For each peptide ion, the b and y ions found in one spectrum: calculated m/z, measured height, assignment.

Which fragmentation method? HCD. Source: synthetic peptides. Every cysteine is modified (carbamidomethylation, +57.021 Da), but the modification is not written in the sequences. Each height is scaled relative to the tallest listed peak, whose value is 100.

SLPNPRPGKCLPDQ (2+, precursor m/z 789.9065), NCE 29
147.076 10 y1+
201.123 6 b2+
262.103 7 y2+
359.156 47 y3+
472.240 5 y4+
554.290 1 b10++
584.301 8 y10++
610.832 2 b11++
632.271 2 y5+
641.322 2 y11++
659.358 2 b12++
665.373 7 b6+
689.848 100 y12++
716.872 12 b13++
746.390 3 y13++
914.440 6 y8+
947.542 4 b9+
1107.573 3 b10+
1167.594 13 y10+
1220.657 27 b11+
1281.637 4 y11+
1378.690 16 y12+

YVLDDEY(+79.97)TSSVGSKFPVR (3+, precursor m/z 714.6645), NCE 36
175.119 58 y1+
263.139 50 b2+
274.187 7 y2+
371.240 62 y3+
518.309 40 y4+
582.822 6 y11++
646.404 18 y5+
704.337 15 y12++
733.436 16 y6+
768.858 5 y13++
790.457 100 y7+
826.372 7 y14++
883.885 18 y15++
889.525 27 y8+
940.427 16 y16++
976.557 29 y9+
1063.589 53 y10+
1164.637 42 y11+

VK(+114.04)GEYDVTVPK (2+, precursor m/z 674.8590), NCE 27
147.113 5 y1+
244.166 88 y2+
342.214 18 b2+
343.234 7 y3+
399.235 2 b3+
444.282 6 y4+
503.746 2 b8++
528.278 4 b4+
543.350 8 y5+
625.325 42 y10++
658.377 4 y6+
691.341 3 b5+
806.368 8 b6+
821.440 8 y7+
905.436 9 b7+
950.483 6 y8+
1006.484 16 b8+
1007.504 100 y9+
1105.552 33 b9+
1249.642 2 y10+

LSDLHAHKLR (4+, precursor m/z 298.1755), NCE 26
175.119 15 y1+
201.123 9 b2+
208.653 4 y3++
254.489 6 y6+++
277.182 11 y4++
288.203 23 y2+
292.184 23 y7+++
312.701 21 y5++
330.526 13 y8+++
359.537 47 y9+++
381.230 100 y6++
416.298 27 y3+
437.772 59 y7++
495.286 45 y8++
553.357 24 y4+
624.394 34 y5+
761.453 3 y6+

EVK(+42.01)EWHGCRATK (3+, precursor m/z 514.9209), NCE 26
147.113 6 y1+
229.118 3 b2+
346.679 11 y6++
399.224 2 b3+
415.208 20 y7++
508.248 51 y8++
572.769 76 y9++
657.822 100 y10++
692.351 10 y6+
698.825 5 b11++
707.356 6 y11++
829.410 3 y7+

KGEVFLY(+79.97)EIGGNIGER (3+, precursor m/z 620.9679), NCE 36
175.119 12 y1+
304.162 3 y2+
315.166 2 b3+
361.183 22 y3+
414.235 8 b4+
474.267 9 y4+
561.303 12 b5+
588.310 6 y5+
645.331 22 y6+
674.387 28 b6+
702.353 100 y7+
815.437 11 y8+
917.417 16 b7+
944.480 4 y9+
1046.459 32 b8+
1159.543 2 b9+
1187.509 1 y10+

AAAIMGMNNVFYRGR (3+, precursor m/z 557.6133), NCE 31
143.081 16 b2+
175.119 5 y1+
214.119 21 b3+
232.140 1 y2+
327.203 6 b4+
456.246 2 y7++
513.267 3 y8++
551.305 2 y4+
578.788 5 y9++
607.298 60 y10++
672.819 100 y11++
729.361 26 y12++
764.879 32 y13++
800.398 3 y14++
911.485 2 y7+

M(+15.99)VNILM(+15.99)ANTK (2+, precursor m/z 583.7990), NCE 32
147.113 43 y1+
247.111 77 b2+
248.160 26 y2+
361.154 65 b3+
362.203 22 y3+
433.241 37 y4+
474.238 17 b4+
510.281 4 y9++
580.276 44 y5+
587.322 5 b5+
693.360 84 y6+
734.358 4 b6+
806.444 38 y7+
920.487 100 y8+
1019.555 12 y9+